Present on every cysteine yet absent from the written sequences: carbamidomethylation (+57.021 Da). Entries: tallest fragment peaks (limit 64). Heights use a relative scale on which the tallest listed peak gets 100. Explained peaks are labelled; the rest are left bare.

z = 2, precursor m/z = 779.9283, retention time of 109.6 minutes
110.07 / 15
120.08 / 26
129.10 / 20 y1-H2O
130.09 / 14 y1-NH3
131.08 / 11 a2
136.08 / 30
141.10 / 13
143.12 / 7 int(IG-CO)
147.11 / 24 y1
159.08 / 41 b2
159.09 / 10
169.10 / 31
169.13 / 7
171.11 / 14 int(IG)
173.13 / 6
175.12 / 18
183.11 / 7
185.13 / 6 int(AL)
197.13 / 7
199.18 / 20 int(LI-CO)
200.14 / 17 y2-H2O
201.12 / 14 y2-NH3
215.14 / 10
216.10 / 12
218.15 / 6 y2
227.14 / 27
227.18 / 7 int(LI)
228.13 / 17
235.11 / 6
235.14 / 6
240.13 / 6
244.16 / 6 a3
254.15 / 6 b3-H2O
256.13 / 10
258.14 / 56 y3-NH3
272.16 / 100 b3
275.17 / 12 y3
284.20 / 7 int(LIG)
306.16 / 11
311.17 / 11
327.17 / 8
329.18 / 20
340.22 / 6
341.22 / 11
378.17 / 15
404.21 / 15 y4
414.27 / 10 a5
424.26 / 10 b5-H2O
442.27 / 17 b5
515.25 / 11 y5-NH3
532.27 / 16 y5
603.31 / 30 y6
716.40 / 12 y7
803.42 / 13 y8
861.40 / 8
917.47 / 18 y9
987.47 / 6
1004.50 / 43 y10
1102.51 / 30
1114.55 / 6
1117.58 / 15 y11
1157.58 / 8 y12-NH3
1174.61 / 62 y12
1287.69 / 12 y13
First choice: SALIGLSNSLAQEGAK
Confidence in the match: confident, 99%
Elemental formula: C66H115N19O24
Calculated monoisotopic mass: 1557.8362 Da
Error: +3.7 ppm
Bonds covered: 14 of 15
Protein's organism: Caenorhabditis elegans

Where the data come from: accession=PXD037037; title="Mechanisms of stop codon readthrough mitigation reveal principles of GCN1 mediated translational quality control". The study covers Caenorhabditis elegans and Homo sapiens. Proteins were cut into peptides with trypsin. Fragmentation was carried out by HCD, with Q Exactive HF as the instrument.